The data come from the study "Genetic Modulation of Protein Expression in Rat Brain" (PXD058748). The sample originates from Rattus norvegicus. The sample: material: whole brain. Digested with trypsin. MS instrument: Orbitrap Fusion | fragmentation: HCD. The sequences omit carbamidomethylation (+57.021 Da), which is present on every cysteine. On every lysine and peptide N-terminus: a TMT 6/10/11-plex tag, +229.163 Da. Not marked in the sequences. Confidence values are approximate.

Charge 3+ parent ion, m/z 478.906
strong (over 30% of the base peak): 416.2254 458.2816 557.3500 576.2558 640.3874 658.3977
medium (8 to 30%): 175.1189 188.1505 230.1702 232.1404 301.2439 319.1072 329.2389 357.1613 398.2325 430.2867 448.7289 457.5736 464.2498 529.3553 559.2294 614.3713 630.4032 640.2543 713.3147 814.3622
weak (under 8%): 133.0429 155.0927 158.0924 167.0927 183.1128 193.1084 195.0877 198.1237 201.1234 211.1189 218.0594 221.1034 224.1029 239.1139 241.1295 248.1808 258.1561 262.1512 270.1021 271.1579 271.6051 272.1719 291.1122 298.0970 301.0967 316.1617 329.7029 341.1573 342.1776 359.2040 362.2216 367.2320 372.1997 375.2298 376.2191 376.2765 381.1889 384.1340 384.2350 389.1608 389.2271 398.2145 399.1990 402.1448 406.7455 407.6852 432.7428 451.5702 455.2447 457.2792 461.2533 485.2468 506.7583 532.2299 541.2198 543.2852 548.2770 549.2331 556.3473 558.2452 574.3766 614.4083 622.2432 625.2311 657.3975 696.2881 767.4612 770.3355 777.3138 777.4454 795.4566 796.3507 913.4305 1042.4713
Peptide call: VEVTHCGTM(ox)R
How sure: very high
Also possible: none
PTMs: oxidation on M9 | Calculated monoisotopic mass: 1433.6958 Da | Matched intensity: 76%
Marked peaks:
458.28  b(2)
576.26  y(5)-CH4SO
557.35  b(3)
658.40  b(4)
416.23  y(4)-CH4SO
640.39  b(4)-H2O
329.24  b(1)
230.17  whole tag
713.31  y(6)-CH4SO
529.36  a(3)
357.16  y(6)-CH4SO(2+)
175.12  y(1)
430.29  a(2)
301.24  a(1)
630.40  a(4)
640.25  y(5)
319.11  internal CGT
457.57  p-CH4SO(3+)
814.36  y(7)-CH4SO
398.23  b(5)(2+)
298.10  internal HC
158.09  y(1)-NH3
389.23  b(5)-H2O(2+)
258.16  y(2)-CH4SO
359.20  y(3)-CH4SO
239.11  internal TH
218.06  internal CG
133.04  imm. C(cam)
795.46  b(5)
548.28  b(8)-H2O(2+)
1042.47  y(9)-CH4SO
389.16  y(6)(2+)
767.46  a(5)
506.76  b(7)(2+)
211.12  internal TH-CO
301.10  internal CGT-H2O
201.12  internal VT
913.43  y(8)-CH4SO
270.10  internal HC-CO
221.10  internal TH-H2O
183.11  internal VT-H2O
777.31  y(6)
777.45  b(5)-H2O
622.24  y(5)-H2O